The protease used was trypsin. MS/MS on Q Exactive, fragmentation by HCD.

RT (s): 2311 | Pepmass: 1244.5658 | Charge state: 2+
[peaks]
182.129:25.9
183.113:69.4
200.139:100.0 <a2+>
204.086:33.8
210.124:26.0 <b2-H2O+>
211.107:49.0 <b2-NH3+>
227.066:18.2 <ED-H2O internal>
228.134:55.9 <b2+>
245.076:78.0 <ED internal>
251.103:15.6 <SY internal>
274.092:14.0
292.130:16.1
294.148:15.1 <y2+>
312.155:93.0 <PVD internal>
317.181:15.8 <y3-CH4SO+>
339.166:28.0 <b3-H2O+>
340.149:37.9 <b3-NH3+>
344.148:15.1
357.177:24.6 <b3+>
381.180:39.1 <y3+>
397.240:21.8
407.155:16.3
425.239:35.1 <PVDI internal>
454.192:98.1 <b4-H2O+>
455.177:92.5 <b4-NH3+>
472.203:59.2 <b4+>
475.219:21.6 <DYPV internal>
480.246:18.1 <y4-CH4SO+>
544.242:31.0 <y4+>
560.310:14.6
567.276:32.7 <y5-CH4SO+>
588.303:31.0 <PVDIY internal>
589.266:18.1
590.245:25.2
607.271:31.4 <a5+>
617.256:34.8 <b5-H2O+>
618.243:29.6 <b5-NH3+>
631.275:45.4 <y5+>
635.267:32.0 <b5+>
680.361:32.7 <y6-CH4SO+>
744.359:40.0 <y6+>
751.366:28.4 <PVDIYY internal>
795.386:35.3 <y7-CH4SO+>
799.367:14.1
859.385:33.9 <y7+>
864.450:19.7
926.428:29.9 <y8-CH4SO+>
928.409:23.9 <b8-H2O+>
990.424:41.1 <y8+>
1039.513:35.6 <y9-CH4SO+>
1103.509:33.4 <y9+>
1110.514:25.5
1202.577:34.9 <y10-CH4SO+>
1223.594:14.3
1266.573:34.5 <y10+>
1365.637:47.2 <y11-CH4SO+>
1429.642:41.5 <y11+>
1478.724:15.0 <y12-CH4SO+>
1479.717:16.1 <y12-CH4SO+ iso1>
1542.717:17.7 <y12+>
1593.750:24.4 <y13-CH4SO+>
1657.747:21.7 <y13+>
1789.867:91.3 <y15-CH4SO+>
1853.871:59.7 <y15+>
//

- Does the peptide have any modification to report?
  Reportable modification: yes; oxidation on M19.

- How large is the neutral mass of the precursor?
  Result 2487.117 Da; calc: (m/z − 1.00728) × 2.

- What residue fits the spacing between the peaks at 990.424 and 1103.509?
  Difference 113.085, in line with leucine or isoleucine (L/I) (residue mass 113.084).

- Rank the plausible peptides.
  QVEDYPVDIYYLMDLSYSM[Oxidation]K (99%)

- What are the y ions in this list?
  y2, y3, y4, y5, y6, y7, y8, y9, y10, y11, y12, y13 and y15.

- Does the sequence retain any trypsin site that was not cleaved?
  No site was missed.

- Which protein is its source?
  Integrin beta-3 (ITGB3, P05106), residues 132 to 151.